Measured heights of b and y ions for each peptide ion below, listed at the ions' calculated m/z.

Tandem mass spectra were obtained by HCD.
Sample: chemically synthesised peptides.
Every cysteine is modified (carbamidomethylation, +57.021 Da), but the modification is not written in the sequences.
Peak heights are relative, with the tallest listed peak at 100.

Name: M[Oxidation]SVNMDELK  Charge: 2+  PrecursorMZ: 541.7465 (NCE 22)
147.113	17	y1
235.075	56	b2
260.197	20	y2
334.143	37	b3
375.179	3	y6++
389.239	9	y3
424.713	4	y7++
448.186	8	b4
504.266	18	y4
579.227	5	b5
635.307	22	y5
694.253	5	b6
749.350	100	y6
823.296	7	b7
848.418	57	y7
935.450	29	y8

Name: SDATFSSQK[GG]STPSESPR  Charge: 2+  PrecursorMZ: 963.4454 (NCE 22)
272.172	14	y2
359.204	29	y3
375.151	8	b4
488.246	7	y4
522.219	9	b5
609.251	8	b6
672.331	100	y6
702.839	16	y12++
773.379	27	y7
776.374	29	y13++
826.897	29	y14++
860.411	49	y8
862.416	36	y15++
1066.480	30	b9
1102.549	19	y9
1153.512	16	b10
1230.607	9	y10
1254.560	44	b11
1317.639	21	y11
1404.671	30	y12
1567.687	15	b14

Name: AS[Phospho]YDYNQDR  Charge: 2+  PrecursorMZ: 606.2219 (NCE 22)
175.119	15	y1
239.043	21	b2
290.146	18	y2
348.159	3	y5++
405.672	4	y6++
418.204	22	y3
487.204	15	y7++
517.133	10	b4
532.247	76	y4
570.703	4	y8++
695.311	80	y5
810.338	100	y6
973.401	37	y7

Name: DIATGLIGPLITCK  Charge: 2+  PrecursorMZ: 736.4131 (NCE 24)
147.113	2	y1
229.118	20	b2
300.155	14	b3
307.143	7	y2
401.203	11	b4
408.191	22	y3
458.225	9	b5
521.275	4	y4
571.309	34	b6
586.839	6	y11++
622.358	6	y12++
684.393	19	b7
731.412	26	y6
741.414	6	b8
788.433	100	y7
901.518	56	y8
951.551	2	b10
1014.602	11	y9
1064.635	4	b11
1071.623	32	y10
1172.671	18	y11
1243.708	10	y12

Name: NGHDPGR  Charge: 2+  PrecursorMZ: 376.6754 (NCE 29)
172.072	2	b2
175.119	10	y1
232.140	1	y2
291.143	27	y5++
309.131	4	b3
319.654	13	y6++
329.193	100	y3
424.158	7	b4
444.220	15	y4
581.279	4	y5
638.300	2	y6

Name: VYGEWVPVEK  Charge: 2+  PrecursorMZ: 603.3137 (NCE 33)
147.113	3	y1
263.139	12	b2
276.155	11	y2
320.160	6	b3
375.224	3	y3
449.203	2	b4
472.277	100	y4
571.345	10	y5
635.282	4	b5
757.424	12	y6
886.467	4	y7
943.488	36	y8
1106.552	7	y9

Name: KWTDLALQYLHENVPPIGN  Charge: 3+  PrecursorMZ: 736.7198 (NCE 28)
133.061	19	y1
190.082	28	y2
303.166	2	y3
315.182	2	b2
400.219	11	y4
497.272	73	y5
531.256	3	b4
560.295	1	b9++
644.340	2	b5
685.367	4	b11++
715.377	4	b6
749.888	7	b12++
806.910	53	b13++
828.461	3	b7
839.426	1	y8
856.444	100	b14++
904.970	12	b15++
953.497	5	b16++
956.520	2	b8
1010.039	12	b17++
1038.549	6	b18++
1119.583	1	b9
1232.667	2	b10

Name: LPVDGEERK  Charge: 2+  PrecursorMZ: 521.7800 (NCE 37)
147.113	2	y1
211.144	22	b2
303.214	7	y2
309.664	2	y5++
310.213	2	b3
367.177	4	y6++
416.712	7	y7++
425.239	2	b4
432.257	16	y3
448.727	1	b8++
465.238	84	y8++
561.299	3	y4
618.321	50	y5
733.348	100	y6
832.416	60	y7
929.469	23	y8

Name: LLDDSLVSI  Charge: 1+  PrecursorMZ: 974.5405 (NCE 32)
219.134	7	y2
227.175	32	b2
342.202	23	b3
457.229	37	b4
544.261	100	b5
657.345	32	b6
756.414	9	b7
861.456	6	y8